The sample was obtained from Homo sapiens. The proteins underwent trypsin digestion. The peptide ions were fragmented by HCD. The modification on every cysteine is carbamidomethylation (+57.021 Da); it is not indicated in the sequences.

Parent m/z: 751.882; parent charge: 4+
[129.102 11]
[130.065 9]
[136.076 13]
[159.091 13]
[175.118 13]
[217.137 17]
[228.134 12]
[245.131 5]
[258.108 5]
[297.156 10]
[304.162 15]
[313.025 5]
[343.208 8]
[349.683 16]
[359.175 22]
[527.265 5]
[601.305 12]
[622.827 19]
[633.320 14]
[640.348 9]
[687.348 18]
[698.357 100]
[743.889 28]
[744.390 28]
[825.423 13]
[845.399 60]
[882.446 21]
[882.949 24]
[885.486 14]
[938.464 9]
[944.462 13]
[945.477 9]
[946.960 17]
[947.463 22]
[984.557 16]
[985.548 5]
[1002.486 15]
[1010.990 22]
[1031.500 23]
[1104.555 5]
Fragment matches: 698.36 -> y7, 744.39 -> y13²⁺ 13C, 743.89 -> y13²⁺, 882.95 -> y15²⁺ 13C, 947.46 -> y16²⁺ 13C, 1010.99 -> y17²⁺, 882.45 -> y15²⁺, 622.83 -> y11²⁺, 687.35 -> y12²⁺, 946.96 -> y16²⁺, 984.56 -> b8, 349.68 -> y7²⁺, 1002.49 -> y17-NH3²⁺, 885.49 -> b7, 159.09 -> imm W, 175.12 -> y1, 825.42 -> y14²⁺, 136.08 -> imm Y, 601.31 -> y6, 228.13 -> int VQ, 343.21 -> y3, 258.11 -> int QE, 1104.56 -> b17²⁺
Top candidate: KLLTQDWVQENYLEYRQVPGSNPAR
Estimated probability: 90%
Formula: C134H206N38O41 | Matched intensity: 65% | Bond coverage: 13 of 24 | Protein: Melanoma-associated antigen 4 (MAGEA4, P43358) | Observed mass: 3003.499 Da | Order not shown by the fragments: K1-W7, Y15-Q17, G20-N22, P23-A24